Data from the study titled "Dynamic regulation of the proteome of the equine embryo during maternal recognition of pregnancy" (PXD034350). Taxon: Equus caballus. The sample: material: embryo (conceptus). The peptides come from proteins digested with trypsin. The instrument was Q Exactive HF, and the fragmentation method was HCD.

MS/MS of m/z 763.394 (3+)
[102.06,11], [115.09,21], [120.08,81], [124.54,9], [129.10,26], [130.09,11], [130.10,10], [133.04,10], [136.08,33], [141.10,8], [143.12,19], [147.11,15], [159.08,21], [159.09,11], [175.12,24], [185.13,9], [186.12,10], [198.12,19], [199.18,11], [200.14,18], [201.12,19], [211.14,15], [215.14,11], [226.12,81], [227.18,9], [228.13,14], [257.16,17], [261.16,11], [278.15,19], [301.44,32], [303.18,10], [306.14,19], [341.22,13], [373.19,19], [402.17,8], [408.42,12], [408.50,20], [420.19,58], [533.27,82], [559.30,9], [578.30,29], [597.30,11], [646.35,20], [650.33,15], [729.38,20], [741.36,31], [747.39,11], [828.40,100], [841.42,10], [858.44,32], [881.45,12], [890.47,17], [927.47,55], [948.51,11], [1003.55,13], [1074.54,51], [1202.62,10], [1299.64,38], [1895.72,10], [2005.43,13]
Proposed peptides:
1) [Carbamidomethyl]-TFNLLTELPQFVSYFQQR [85%]
Mods: carbamidomethylation on the N-terminus
Intensity explained: 72%
From protein: Tubulin tyrosine ligase like 12 (TTLL12, F6WRP1)
Location: 404-421
Taxon: Equus caballus
Residues the ladder does not order: E7-L8, P9-Q10, F15-Q16
Annotation: 828.40: y6 | 533.27: b4 | 120.08: Imm-F | 226.12: int PQ | 420.19: b3 | 927.47: y7 | 1074.54: y8 | 1299.64: y10 | 136.08: Imm-Y | 858.44: b7-H2O | 741.36: y5 | 578.30: y4 | 175.12: y1 | 159.08: b1 | 646.35: b5 | 729.38: b6-H2O | 306.14: b2 | 278.15: a2 | 373.19: int PQF | 198.12: int PQ-CO | 200.14: int NL-CO | 211.14: int LP | 650.33: y10(2+) | 228.13: int NL | 341.22: int NLL | 102.06: Imm-E | 199.18: int LL-CO | 215.14: int LT | 747.39: b6 | 303.18: y2 | 227.18: int LL | 402.17: b3-H2O